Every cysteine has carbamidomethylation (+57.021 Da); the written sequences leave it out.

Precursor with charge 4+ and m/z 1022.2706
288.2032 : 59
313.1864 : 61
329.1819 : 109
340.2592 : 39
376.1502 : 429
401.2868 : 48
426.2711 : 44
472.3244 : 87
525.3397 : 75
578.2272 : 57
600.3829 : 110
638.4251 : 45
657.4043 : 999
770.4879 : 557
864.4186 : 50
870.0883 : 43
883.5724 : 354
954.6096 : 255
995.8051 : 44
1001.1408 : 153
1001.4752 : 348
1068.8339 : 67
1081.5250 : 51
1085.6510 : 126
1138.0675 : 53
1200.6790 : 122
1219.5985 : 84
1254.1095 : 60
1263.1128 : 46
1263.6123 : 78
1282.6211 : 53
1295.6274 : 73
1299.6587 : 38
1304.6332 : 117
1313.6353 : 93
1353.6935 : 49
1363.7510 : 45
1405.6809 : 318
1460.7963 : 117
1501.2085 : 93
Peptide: TLNLQNTHFANVHGLDRDDLYSTPYDMALIGQALIR
Confidence: 0.99
PTMs: none
Chemical formula: C180H281N51O56S
Calculated mass: 4085.0429 Da
Precursor mass error: +2.5 ppm
Matched intensity: 83%
From protein: serine-type D-Ala-D-Ala carboxypeptidase (dacA, B6EIF6)
Position in protein: 157-192
Protein's organism: Aliivibrio salmonicida
Order not shown by the fragments: T1-N3, L4-V12, H13-D19, I35-R36
Fragment assignments:
288.2032 : 59 = y2
313.1864 : 61 = internal QAL
329.1819 : 109 = b3
340.2592 : 39 = ?
376.1502 : 429 = internal PYD
401.2868 : 48 = y3
426.2711 : 44 = internal QALI
472.3244 : 87 = y4
525.3397 : 75 = ?
578.2272 : 57 = internal PYDMA
600.3829 : 110 = y5
638.4251 : 45 = ?
657.4043 : 999 = y6
770.4879 : 557 = y7
864.4186 : 50 = ?
870.0883 : 43 = ?
883.5724 : 354 = y8
954.6096 : 255 = y9
995.8051 : 44 = ?
1001.1408 : 153 = b26 3+
1001.4752 : 348 = b26 3+ iso1
1068.8339 : 67 = ?
1081.5250 : 51 = b19 2+
1085.6510 : 126 = y10
1138.0675 : 53 = b20 2+
1200.6790 : 122 = y11
1219.5985 : 84 = b21 2+
1254.1095 : 60 = b22-H2O 2+
1263.1128 : 46 = b22 2+
1263.6123 : 78 = b22 2+ iso1
1282.6211 : 53 = ?
1295.6274 : 73 = ?
1299.6587 : 38 = ?
1304.6332 : 117 = ?
1313.6353 : 93 = b23 2+
1353.6935 : 49 = b12
1363.7510 : 45 = y12
1405.6809 : 318 = ?
1460.7963 : 117 = y13
1501.2085 : 93 = b26 2+

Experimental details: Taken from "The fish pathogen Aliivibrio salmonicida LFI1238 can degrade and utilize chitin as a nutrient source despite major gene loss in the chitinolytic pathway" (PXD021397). Species sampled: Aliivibrio salmonicida LFI1238. Proteins were digested with trypsin. Instrument: Q Exactive, HCD.